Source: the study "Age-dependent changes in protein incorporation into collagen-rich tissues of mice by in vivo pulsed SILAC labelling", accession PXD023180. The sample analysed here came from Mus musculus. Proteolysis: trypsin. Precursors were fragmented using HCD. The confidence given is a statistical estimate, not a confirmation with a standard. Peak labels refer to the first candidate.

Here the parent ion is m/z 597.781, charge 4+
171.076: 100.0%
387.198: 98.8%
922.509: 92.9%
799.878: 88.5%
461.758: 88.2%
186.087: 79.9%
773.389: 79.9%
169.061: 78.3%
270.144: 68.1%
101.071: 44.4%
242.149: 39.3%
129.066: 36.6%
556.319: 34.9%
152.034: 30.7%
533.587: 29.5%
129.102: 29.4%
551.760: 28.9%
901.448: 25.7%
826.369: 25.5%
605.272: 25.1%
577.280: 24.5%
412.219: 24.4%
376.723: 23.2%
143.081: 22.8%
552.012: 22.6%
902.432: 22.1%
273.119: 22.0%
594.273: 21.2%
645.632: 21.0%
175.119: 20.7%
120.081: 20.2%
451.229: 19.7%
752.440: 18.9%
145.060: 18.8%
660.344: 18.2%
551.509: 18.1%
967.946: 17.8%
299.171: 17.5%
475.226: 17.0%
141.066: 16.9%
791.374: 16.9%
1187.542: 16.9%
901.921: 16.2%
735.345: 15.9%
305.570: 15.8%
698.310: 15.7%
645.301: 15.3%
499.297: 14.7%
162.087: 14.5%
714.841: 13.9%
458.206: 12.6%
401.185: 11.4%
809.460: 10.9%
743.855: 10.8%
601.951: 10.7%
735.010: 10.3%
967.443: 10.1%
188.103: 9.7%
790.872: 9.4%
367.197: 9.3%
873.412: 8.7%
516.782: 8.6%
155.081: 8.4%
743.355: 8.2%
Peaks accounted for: 175.119 (y1 +R); 475.226 (y4 +NGE); 660.344 (y6 +GK); 773.389 (y7 +P[+15.9949]); 387.198 (y7(2+)); 901.448 (y9 +GA); 451.229 (y9(2+)); 1187.542 (y12 +GND); 594.273 (y12(2+)); 714.841 (y14(2+) +P[+15.9949]K); 743.355 (y15(2+) +G); 799.878 (y16(2+) +P[+15.9949]); 533.587 (y16(3+)); 873.412 (y17(2+) +F); 901.921 (y18(2+) +G); 967.443 (y19(2+) +M); 645.301 (y19(3+)); 735.010 (y22(3+) +P[+15.9949]GV); 551.509 (y22(4+)); 186.087 (b2 +GQ); 790.872 (y16-H2O(2+)); 169.061 (b2-NH3); 129.066 (internal GA); 143.081 (internal P[+15.9949]G-CO); 171.076 (internal P[+15.9949]G); 242.149 (internal P[+15.9949]K); 270.144 (internal P[+15.9949]GV); 299.171 (internal GP[+15.9949]K); 401.185 (internal P[+15.9949]GVM); 412.219 (internal P[+15.9949]GP[+15.9949]K); 458.206 (internal P[+15.9949]GVMG); 605.272 (internal P[+15.9949]GVMGF); 101.071 (Imm-Q); 120.081 (Imm-F); 551.760 (y22(4+) 13C); 552.012 (y22(4+) 13C2); 645.632 (y19(3+) 13C); 735.345 (y22(3+) 13C); 743.855 (y15(2+) 13C); 791.374 (y16-H2O(2+) 13C); 967.946 (y19(2+) 13C)
Putative peptide: GQP[+15.9949]GVMGFP[+15.9949]GP[+15.9949]KGNDGAP[+15.9949]GKNGER
Match confidence: 70%